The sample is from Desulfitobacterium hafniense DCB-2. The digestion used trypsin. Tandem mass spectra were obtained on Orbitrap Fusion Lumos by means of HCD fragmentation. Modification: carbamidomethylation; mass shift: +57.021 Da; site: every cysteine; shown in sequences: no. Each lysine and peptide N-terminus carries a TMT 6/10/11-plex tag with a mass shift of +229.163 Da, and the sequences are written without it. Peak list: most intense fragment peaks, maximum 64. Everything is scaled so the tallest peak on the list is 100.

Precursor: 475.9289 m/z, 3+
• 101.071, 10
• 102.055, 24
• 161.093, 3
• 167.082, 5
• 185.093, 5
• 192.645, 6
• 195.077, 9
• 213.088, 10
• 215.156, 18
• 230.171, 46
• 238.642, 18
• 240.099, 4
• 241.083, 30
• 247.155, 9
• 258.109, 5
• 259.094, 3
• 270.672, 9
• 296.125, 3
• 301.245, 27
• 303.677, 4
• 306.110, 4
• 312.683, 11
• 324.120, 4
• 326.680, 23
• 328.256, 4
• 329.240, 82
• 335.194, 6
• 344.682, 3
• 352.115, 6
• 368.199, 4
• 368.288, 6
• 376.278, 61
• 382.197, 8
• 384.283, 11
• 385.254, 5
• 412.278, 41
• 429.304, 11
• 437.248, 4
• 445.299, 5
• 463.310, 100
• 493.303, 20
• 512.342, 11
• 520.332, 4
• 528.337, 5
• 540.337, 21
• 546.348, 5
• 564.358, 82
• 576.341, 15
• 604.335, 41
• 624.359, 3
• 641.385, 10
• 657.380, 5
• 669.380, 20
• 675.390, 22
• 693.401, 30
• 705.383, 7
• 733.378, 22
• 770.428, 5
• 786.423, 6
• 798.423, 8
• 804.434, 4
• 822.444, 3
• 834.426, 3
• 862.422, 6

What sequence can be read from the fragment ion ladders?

Since the precursor at m/z 475.9289 has charge 3+, its neutral mass is 1424.765 Da.

y ladder, read from the C-terminal end, beginning with water plus a proton (19.018):
y1 376.278: +357.260 = K(+229.16)
y2 463.310: +87.032 = S
y3 564.358: +101.048 = T
y4 693.401: +129.043 = E
y5 822.444: +129.043 = E
From the last y ion up to MH+: 603.33 = a stretch that the mass alone does not identify

We read the b series from the N-terminus, starting from a proton (1.007):
b1 329.240: +328.233 = V with the terminal +229.16
b3 604.335: +275.095 = tentatively M(+15.99) + Q, order unknown
b4 733.378: +129.043 = E
b5 862.422: +129.044 = E
The whole peptide (MH+ - H2O) lies 545.34 above the last b ion, matching a stretch that the mass alone does not identify

Partial sequence: V<275.095>EETSK.

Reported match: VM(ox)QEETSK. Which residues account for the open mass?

275.095 = M(ox)Q (calculated 275.094)
Peptide mass: 1424.759 Da (calculated).

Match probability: 99%
Annotated peaks: 376.278 -> y(1); 463.310 -> y(2); 564.358 -> y(3); 693.401 -> y(4); 822.444 -> y(5); 329.240 -> b(1); 604.335 -> b(3); 733.378 -> b(4); 862.422 -> b(5); 445.299 -> y(2)-H2O; 546.348 -> y(3)-H2O; 675.390 -> y(4)-H2O; 804.434 -> y(5)-H2O; 412.278 -> b(2)-CH4SO; 540.337 -> b(3)-CH4SO; 669.380 -> b(4)-CH4SO; 798.423 -> b(5)-CH4SO; 301.245 -> a(1); 576.341 -> a(3); 705.383 -> a(4); 834.426 -> a(5); 240.099 -> QE-H2O internal; 241.083 -> EE-H2O internal; 258.109 -> QE internal; 259.094 -> EE internal; 101.071 -> imm Q; 102.055 -> imm E; 230.171 -> tag ion